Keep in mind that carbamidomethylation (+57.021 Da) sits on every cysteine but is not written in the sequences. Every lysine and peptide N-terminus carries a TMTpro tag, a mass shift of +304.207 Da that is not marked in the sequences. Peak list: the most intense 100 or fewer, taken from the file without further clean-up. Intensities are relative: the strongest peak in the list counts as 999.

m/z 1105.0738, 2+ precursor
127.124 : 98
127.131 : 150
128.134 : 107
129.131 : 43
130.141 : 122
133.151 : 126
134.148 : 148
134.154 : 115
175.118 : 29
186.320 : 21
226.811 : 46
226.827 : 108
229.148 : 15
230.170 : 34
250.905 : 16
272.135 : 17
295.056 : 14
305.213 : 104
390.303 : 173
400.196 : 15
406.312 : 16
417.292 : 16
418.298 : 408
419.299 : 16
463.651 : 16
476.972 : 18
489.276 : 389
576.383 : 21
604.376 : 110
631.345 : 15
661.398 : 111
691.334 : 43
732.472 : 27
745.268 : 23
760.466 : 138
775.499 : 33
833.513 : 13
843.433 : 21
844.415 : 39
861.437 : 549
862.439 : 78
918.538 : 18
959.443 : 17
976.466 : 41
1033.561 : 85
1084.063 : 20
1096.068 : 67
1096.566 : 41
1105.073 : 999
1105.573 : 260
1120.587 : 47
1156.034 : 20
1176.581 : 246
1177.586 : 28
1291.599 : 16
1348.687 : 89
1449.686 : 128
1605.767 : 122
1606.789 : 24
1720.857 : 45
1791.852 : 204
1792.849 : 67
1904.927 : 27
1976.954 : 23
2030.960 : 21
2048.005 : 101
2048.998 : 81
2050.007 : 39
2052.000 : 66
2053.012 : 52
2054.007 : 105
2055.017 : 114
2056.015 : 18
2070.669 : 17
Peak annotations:
175.118	y1
489.276	y4
691.334	y6
861.437	y8
976.466	y9
1176.581	y11
1291.599	y12
1449.686	y14
1605.767	y16
1791.852	y17
418.298	b1
604.376	b2
661.398	b3
760.466	b4
918.538	b6
1033.561	b7
1120.587	b8
1720.857	b14
272.135	y2-NH3
843.433	y8-H2O
844.415	y8-NH3
959.443	y9-NH3
390.303	a1
576.383	a2
732.472	a4
1096.068	parent-H2O++
1105.073	parent++
305.213	tag ion
127.124	reporter
127.131	reporter
128.134	reporter
129.131	reporter
130.141	reporter
133.151	reporter
134.148	reporter
134.154	reporter
419.299	b1 iso1
862.439	y8 iso1
1096.566	parent-H2O++ iso1
1105.573	parent++ iso1
1177.586	y11 iso1
1792.849	y17 iso1
Peptide call: IWGVTGDSLN(deam)GLSDSLNR [99%]
PTMs: deamidation on N10
Elemental formula: C89[13C]7H154N24[15N]2O33
Calculated monoisotopic mass: 2208.1347 Da
Precursor error: -0.8 ppm
Bonds covered: 12 of 17
Observed mass: 2208.133 Da
Residues the ladder does not order: T5-G6, G11-L12, S13-D14, S15-N17

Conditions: The digest was prepared with trypsin. The measurements were made on Orbitrap Fusion Lumos.